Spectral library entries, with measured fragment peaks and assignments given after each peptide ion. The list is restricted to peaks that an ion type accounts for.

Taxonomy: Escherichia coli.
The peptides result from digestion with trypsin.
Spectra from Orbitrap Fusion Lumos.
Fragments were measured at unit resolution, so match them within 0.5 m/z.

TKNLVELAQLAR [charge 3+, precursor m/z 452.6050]
157.10 28 y1-H2O+
175.11 100 y1+
228.13 30 y2-H2O+
229.16 36 b4++
246.09 38 y2+
359.21 49 y3+
435.17 31 b8++
457.37 35 b4+
487.23 78 y4+
558.28 78 y5+
559.28 27 y5+ isotope
671.35 33 y6+
Confidence: 99%

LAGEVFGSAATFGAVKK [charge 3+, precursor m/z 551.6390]
147.13 9 y1+
157.08 9 a2+
185.09 7 b2+
223.15 4 y4++
242.16 4 b3+
258.10 8 y2-NH3+
275.16 5 y2+
502.32 4 y5+
642.31 100 y13++
649.35 4 y6+
821.28 5 y8+
1036.55 5 y11+
Confidence: 99%